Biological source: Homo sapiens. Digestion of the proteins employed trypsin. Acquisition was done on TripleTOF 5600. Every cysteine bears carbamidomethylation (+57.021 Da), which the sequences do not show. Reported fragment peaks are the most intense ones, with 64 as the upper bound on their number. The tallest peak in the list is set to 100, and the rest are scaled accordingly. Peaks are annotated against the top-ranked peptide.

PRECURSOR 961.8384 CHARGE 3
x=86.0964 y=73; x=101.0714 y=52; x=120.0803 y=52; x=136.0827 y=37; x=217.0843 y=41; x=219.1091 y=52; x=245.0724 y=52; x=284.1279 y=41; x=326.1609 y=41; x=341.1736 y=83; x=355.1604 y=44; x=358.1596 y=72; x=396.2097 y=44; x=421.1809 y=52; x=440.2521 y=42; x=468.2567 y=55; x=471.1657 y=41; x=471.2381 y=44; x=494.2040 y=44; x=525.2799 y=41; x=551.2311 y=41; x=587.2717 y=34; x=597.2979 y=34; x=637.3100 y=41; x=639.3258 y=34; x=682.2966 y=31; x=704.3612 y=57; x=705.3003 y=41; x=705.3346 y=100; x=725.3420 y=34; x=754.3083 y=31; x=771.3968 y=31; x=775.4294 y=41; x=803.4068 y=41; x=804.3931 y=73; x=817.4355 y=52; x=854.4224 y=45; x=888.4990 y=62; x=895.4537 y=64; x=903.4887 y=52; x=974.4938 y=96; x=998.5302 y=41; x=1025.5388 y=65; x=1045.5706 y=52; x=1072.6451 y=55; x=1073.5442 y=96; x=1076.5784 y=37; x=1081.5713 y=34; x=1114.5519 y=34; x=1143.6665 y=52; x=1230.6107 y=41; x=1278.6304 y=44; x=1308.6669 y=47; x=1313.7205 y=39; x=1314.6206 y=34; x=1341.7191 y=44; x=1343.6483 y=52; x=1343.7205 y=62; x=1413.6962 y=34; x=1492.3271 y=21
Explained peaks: y4 (421.1809); y7 (705.3346); y8 (804.3931); y9 (903.4887); y10 (974.4938); b7 (725.3420); b9 (895.4537); b12 (1230.6107); internal PEGA (355.1604); L/I immonium (86.0964); Q immonium (101.0714); F immonium (120.0803)
Putative peptide: SDPPTLNGITFSIPEGALVAVVGQVGCGK, 90%
Modifications: only the fixed ones; Precursor error: +3.0 ppm; Intensity explained: 25%; Cleavages seen: 8 of 28; Protein's organism: Homo sapiens; Measured neutral mass: 2882.493 Da